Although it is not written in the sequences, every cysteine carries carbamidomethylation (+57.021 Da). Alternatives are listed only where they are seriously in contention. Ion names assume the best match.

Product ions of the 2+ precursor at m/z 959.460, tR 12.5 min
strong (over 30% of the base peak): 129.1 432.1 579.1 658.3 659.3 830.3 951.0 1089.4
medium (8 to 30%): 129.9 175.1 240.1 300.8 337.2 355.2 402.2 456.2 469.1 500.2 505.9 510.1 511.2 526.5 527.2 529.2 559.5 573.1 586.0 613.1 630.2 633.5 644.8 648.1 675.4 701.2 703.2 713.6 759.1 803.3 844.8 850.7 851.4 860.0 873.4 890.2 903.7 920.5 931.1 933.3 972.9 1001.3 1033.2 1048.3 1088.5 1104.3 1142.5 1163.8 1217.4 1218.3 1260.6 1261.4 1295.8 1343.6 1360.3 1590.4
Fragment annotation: y1 175.1 | y4 432.1 | y6 658.3 | y8 873.4 | y10 1088.5 | y12²⁺ 644.8 | b6 630.2 | b7 701.2 | b8 830.3 | b12 1260.6
Best match: SLKDDAAESQSQPETGVR
Estimated probability: 0.99
Modifications: none; Chemical formula: C77H128N24O33; Calculated monoisotopic mass: 1916.9076 Da; Matched intensity: 20%; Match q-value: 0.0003; Measured neutral mass: 1916.905 Da

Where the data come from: The study covers Drosophila melanogaster and Homo sapiens. Enzymatic digestion was performed using trypsin. Mass spectrometer used: Orbitrap Fusion. Fragment masses are of low resolution, good to about 0.5 m/z.